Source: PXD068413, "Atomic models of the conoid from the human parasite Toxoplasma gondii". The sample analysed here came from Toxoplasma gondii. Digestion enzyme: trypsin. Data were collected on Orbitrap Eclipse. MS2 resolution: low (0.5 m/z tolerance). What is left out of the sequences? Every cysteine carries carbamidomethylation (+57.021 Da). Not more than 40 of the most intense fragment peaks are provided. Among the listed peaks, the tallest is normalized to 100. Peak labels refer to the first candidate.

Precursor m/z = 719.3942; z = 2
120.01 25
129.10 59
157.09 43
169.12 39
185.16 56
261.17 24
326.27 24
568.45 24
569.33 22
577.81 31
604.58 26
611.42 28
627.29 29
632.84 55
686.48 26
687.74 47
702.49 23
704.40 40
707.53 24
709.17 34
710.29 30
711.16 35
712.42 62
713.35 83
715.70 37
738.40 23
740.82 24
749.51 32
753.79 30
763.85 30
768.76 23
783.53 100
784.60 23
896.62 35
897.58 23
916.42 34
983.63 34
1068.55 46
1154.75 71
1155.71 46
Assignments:
611.42  y5
712.42  y6
783.53  y7
896.62  y8
983.63  y9
1154.75  y11
577.81  y11++
627.29  y12++
185.16  b2
157.09  a2 or y1-H2O
784.60  y7 13C
897.58  y8 13C
1155.71  y11 13C
Interpretation: ALVGNSLATLEHGR
Assignment confidence: almost certain
PTMs: none
Molecular formula: C61H104N20O20
Cleavages seen: 7 of 13
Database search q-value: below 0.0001
Protein match: Uncharacterized protein (TGME49_276890, A0A125YIQ5)
Taxon: Toxoplasma gondii
Neutral mass: 1436.774 Da
Order not shown by the fragments: A1-L2, G4-N5, L10-R14